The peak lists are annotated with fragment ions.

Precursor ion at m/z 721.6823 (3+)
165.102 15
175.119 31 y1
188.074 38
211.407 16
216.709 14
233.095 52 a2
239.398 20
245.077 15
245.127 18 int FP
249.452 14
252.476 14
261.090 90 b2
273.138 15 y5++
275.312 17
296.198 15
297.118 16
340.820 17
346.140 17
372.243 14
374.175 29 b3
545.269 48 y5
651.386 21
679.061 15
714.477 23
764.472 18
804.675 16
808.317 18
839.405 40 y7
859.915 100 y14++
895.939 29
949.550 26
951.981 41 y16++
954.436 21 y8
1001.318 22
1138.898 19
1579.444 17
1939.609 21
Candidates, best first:
#1 MELAPLRPWDDFFPGTDR | 0.90
Modified residues: none
Chemical formula: C99H143N25O28S
Backbone bonds with an ion: 7 of 17
From protein: PRA1 family protein (ARL6IP5, A0A671UBX2)
Protein positions: 75-92
Species: Sparus aurata
Observed mass: 2162.025 Da
Order not shown by the fragments: M1-E2, P5-D10, P14-D17

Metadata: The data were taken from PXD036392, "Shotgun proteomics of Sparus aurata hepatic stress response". The origin of the sample is Sparus aurata. The protease used was trypsin. Tandem mass spectra were obtained on Q Exactive.